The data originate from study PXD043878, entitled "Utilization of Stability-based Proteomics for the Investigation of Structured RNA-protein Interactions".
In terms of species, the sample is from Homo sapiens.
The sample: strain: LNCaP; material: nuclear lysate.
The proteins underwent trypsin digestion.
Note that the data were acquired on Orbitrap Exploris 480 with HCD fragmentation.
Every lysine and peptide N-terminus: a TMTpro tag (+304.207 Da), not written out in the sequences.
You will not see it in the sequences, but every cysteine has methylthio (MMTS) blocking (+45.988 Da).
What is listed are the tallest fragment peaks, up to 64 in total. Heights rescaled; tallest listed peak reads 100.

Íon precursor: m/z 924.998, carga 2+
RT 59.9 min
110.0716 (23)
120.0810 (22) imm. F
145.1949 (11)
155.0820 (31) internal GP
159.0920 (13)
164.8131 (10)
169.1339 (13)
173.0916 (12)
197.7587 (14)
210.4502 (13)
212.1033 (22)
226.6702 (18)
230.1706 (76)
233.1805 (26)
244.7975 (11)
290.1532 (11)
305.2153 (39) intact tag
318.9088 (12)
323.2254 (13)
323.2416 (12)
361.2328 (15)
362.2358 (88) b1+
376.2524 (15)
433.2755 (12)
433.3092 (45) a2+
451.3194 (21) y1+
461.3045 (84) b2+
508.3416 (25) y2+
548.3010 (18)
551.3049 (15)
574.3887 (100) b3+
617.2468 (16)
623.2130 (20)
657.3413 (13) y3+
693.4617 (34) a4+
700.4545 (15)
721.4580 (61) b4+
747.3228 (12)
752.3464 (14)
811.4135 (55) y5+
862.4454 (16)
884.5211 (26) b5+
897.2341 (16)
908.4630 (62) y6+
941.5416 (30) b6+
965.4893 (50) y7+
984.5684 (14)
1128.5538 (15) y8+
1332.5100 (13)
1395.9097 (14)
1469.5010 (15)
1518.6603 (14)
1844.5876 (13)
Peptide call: GVLFYGPPGCGK
Match probability: 99%
Modifications: only the fixed ones
Chemical formula: C73[13C]14H135N15[15N]4O20S2
Theoretical neutral mass: 1847.9923 Da
From protein: Transitional endoplasmic reticulum ATPase (VCP, P55072)
Position in protein: 513-524
Protein's organism: Homo sapiens
Measured neutral mass: 1847.981 Da